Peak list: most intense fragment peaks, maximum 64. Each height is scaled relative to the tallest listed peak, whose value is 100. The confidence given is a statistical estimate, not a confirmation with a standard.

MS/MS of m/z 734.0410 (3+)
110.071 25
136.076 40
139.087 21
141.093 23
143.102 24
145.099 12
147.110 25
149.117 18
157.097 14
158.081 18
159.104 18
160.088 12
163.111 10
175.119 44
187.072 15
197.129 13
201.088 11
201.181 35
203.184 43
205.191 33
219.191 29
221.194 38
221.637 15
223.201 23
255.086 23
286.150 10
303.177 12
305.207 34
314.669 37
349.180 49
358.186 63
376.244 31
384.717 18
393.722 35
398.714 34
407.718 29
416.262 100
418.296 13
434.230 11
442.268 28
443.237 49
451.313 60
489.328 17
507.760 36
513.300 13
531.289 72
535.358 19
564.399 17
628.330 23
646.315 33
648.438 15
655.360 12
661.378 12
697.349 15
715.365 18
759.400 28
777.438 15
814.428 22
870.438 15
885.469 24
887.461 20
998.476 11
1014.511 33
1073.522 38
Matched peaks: {"y_3": 416.262, "y_4": 531.289, "b_4(2+)": 358.186, "b_4-H2O(2+)": 349.180, "b_6(2+)": 443.237, "y_1": 175.119, "y_9": 1073.522, "b_3(2+)": 314.669, "b_7(2+)": 507.760, "b_5-H2O(2+)": 398.714, "b_7": 1014.511, "y_5": 646.315, "b_5(2+)": 407.718, "b_1": 442.268, "y_6": 759.400, "immonium H": 110.071, "b_6": 885.469, "b_3": 628.330, "b_5": 814.428, "y_7": 887.461, "b_4": 715.365, "y_7-NH3": 870.438, "int(AD)": 187.072, "b_4-H2O": 697.349, "b_1(2+)": 221.637, "b_2": 513.300, "y_2": 303.177, "b_6-H2O(2+)": 434.230, "y_8-H2O": 998.476, "int(AE)": 201.088, "y_2-NH3": 286.150}
ID: [+304.2054]-HADSVAELGEQIDN[+0.9840]LQR [confident]
Calculated monoisotopic mass: 2199.1074 Da
Precursor error: -2.8 ppm
Share of listed intensity explained: 55%
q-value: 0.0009
Precursor neutral mass: 2199.101 Da
Order not shown by the fragments: G9-E10

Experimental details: The sample was obtained from Sus scrofa domesticus. Experimental condition: run type: fraction series; strain: Duroc x Landrace x Large White crossbred; material: longissimus dorsi skeletal muscle; multiplexed diets: control (1.31% lysine), lysine deficiency (0.83% lysine), lysine rescue, pooled reference; fraction: 8. The digest was prepared with trypsin. The measurements used Orbitrap Fusion as the mass spectrometer and HCD for fragmentation.